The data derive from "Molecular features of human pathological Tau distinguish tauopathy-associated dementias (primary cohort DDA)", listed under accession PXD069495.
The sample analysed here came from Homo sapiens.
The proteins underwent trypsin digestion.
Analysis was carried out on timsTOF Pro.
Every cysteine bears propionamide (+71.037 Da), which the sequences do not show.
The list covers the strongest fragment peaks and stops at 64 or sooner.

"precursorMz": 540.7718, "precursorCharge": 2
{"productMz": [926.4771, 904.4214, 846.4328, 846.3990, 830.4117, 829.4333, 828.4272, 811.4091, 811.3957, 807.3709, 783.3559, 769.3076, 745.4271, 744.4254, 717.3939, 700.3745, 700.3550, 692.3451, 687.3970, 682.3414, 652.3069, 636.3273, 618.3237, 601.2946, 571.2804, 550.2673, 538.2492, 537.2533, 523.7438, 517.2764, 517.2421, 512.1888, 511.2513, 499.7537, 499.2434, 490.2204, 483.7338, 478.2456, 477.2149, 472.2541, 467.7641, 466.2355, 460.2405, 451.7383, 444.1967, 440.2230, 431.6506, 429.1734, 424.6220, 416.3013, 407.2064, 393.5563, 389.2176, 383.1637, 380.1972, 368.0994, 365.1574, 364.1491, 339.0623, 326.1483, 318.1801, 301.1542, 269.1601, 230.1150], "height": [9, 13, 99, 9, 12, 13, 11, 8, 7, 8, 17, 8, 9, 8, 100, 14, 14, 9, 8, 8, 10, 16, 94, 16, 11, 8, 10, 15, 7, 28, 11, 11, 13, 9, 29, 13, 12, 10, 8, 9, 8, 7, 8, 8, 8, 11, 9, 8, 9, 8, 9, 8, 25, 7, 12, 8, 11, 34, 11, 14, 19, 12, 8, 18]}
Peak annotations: y3 318.18, y4 389.22, y5 517.28, y6 618.32, y7 717.39, y8 846.43, b3 364.15, y3-17 301.15, y6-17 601.29, y7-17 700.37, y8-18 828.43, int(TQ) 230.12
Peptide call: AYEVTQANGK
Confidence: high
Lower-ranked matches: none in contention
PTMs: none; Error: +4.0 ppm; Bond coverage: 6 of 9; Protein: Syntaxin-binding protein 1 (STXBP1, P61764); Position in protein: 553-562; Taxon: Homo sapiens; Observed mass: 1079.529 Da; Termini: one end was not made by the enzyme